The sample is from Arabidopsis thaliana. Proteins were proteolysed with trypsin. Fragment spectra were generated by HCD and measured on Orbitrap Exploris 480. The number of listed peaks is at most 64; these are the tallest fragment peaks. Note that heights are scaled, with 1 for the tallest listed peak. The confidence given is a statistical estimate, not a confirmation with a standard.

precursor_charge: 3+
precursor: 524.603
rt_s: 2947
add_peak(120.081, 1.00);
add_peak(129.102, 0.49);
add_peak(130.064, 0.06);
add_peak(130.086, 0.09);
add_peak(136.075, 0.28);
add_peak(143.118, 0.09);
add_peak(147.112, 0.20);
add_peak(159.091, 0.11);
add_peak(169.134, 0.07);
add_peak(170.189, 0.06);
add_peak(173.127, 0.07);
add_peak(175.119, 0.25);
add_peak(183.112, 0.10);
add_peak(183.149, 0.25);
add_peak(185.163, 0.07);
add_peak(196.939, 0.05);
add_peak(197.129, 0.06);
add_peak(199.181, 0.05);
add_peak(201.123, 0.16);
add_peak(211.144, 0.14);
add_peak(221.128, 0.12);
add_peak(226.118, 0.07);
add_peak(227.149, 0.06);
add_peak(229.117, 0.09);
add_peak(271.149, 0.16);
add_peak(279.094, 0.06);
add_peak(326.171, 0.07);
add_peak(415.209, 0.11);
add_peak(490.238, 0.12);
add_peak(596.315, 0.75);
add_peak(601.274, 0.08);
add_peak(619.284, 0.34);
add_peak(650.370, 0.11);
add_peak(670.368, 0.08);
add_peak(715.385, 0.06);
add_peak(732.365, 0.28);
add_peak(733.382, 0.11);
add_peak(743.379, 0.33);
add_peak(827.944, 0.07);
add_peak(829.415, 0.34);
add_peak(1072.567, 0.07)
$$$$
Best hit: RNPLDFPIEWER (99%)
Molecular formula: C72H106N20O20; Calculated monoisotopic mass: 1570.7892 Da; Bonds covered: 7 of 11; Neutral mass: 1570.787 Da
Fragment annotation: y1+ = 175.119, y3+ = 490.238, y4+ = 619.284, y5+ = 732.365, y6+ = 829.415, y6++ = 415.209, b2+ = 271.149, b5+ = 596.315, b6+ = 743.379, y4-H2O+ = 601.274, a6+ = 715.385, internal PL-CO = 183.149, internal LD-CO = 201.123, internal PL = 211.144, internal LD = 229.117, internal PLD = 326.171, Imm-F = 120.081, Imm-W = 159.091